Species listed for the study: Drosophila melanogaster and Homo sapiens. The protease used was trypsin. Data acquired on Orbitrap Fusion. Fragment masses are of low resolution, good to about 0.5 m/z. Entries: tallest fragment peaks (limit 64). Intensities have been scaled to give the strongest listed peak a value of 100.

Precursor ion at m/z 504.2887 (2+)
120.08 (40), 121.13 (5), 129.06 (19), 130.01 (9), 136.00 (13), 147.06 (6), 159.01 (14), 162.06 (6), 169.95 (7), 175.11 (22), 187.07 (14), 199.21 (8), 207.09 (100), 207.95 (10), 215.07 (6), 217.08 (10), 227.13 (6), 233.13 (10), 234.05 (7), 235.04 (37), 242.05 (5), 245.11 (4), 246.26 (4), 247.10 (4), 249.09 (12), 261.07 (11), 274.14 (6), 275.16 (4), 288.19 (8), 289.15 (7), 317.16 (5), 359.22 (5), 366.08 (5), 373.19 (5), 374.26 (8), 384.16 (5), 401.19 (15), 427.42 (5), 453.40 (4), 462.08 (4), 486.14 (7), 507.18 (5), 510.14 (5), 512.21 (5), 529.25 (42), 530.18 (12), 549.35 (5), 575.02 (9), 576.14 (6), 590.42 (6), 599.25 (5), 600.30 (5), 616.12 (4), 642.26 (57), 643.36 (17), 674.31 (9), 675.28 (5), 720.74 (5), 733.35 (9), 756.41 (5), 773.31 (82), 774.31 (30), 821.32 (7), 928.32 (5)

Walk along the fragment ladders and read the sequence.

The neutral mass calculated from the precursor m/z 504.2887 and charge 2+ is 1006.563 Da.

y series from the C-terminal end, starting value H2O + H+ (19.018):
y1 175.11: +156.09 = R
y2 288.19: +113.08 = L/I
y3 401.19: +113.00 = L/I
y4 529.25: +128.06 = K/Q
y5 642.26: +113.01 = L/I
y6 773.31: +131.05 = M
Step from the final y ion to the whole peptide (MH+): 234.26 = tentatively A + Y, or F + S, or H + P, or M(+15.99) + S, order unknown

Beginning at a proton (1.007), read the b ions from the N-terminus:
b2 235.04: +234.03 = tentatively A + Y, or F + S, or H + P, or M(+15.99) + S, order unknown
b3 366.08: +131.04 = M

That gives {234.03}ML(K/Q)LLR; these steps do not settle the rest. L = Leu or Ile.

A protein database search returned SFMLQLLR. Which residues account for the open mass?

234.03 = SF (calculated 234.100)
Peptide mass: 1006.563 Da (calculated).

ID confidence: firm
Fragment annotation:
207.09: a(2)
773.31: y(6)
642.26: y(5)
529.25: y(4)
120.08: F immonium
235.04: b(2)
774.31: y(6) 13C
175.11: y(1)
643.36: y(5) 13C
401.19: y(3)
530.18: y(4) 13C
217.08: b(2)-H2O
288.19: y(2)
366.08: b(3)
384.16: y(3)-NH3
512.21: y(4)-NH3
756.41: y(6)-NH3